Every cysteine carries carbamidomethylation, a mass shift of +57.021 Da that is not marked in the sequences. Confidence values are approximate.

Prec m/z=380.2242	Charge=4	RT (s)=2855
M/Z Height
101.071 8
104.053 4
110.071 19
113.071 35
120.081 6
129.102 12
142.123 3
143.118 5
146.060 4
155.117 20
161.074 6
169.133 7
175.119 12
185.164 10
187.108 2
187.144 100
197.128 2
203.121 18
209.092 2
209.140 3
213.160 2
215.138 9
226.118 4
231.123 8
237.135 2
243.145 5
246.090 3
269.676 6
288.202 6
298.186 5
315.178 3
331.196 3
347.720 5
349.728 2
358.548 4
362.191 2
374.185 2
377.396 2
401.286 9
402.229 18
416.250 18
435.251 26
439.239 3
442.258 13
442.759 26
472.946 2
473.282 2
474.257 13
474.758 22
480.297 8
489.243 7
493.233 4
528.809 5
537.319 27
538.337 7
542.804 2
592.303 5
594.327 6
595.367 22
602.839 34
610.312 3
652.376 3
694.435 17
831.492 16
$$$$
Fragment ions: a2+ (187.144); y10++ (602.839); y9++ (537.319); y11+++ (435.251); y5+ (595.367); imm(H) (110.071); y7++ (416.250); y10+++ (402.229); y6+ (694.435); y7+ (831.492); y1+ (175.119); internal LV-CO (185.164); y3+ (401.286); b2+ (215.138); y8++ (480.297); y4++ (269.676); y2+ (288.202); y10-NH3++ (594.327); y6++ (347.720); internal NK (243.145); y5++ (298.186); y9-NH3++ (528.809); y9+++ (358.548); imm(M) (104.053); y11++ (652.376); internal MN (246.090); internal HV-CO (209.140); internal HV (237.135); internal LV (213.160); y12+++ 13C (473.282); y12+++ (472.946); internal MNK (374.185); b2-H2O+ (197.128)
Likeliest peptide: TLVMNKHVGHLLR
Estimated probability: 0.99
Modified residues: none
Molecular formula: C67H116N22O16S
Calculated monoisotopic mass: 1516.8660 Da
Protein's organism: Homo sapiens
Stretches of unproven order: none

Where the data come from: The sample was taken from Homo sapiens. Secretome and extracellular vesicle proteins from AML blast cultures were analysed by LC-MS/MS on a Q Exactive. Sample conditions: clinical group: acute myeloid leukemia; method: Q Exactive LC-MS/MS. The protein sample was treated with trypsin for digestion. Fragmentation used: HCD.